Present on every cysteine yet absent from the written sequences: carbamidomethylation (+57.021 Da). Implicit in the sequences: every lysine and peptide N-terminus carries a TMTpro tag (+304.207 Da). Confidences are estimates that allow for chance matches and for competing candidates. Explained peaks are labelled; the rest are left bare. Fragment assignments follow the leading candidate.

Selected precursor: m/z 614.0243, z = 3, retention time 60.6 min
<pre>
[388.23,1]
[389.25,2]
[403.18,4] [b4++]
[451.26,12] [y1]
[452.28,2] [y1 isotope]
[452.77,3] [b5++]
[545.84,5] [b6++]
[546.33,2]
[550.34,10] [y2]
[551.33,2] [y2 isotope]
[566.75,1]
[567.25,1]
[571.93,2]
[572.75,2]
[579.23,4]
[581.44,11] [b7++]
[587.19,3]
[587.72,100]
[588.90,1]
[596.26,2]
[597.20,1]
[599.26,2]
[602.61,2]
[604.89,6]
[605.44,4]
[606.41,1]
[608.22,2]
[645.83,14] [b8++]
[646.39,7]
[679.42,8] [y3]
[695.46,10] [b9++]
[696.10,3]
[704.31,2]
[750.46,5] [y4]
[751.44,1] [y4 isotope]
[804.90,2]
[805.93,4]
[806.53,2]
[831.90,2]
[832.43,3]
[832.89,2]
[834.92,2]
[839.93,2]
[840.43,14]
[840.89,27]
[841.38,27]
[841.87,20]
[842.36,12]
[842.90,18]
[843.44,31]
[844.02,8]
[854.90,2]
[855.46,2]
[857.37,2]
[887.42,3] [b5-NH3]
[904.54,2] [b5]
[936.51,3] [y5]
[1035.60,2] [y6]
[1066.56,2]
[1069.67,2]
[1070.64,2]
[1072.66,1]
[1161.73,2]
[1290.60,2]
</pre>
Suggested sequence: TRNEVWAEVK
Probability: 99%
Mods: only the fixed ones; Chemical formula: C70[13C]14H136N18[15N]4O23; Monoisotopic mass: 1839.0500 Da; Error: +0.6 ppm; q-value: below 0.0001; Taxon: Streptomyces formicae; Precursor neutral mass: 1839.051 Da

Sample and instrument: Sampled organism(s): Streptomyces formicae. The proteins were cleaved with trypsin. Instrument: Orbitrap Eclipse; fragmentation: CID. MS2 resolution: low (0.5 m/z tolerance).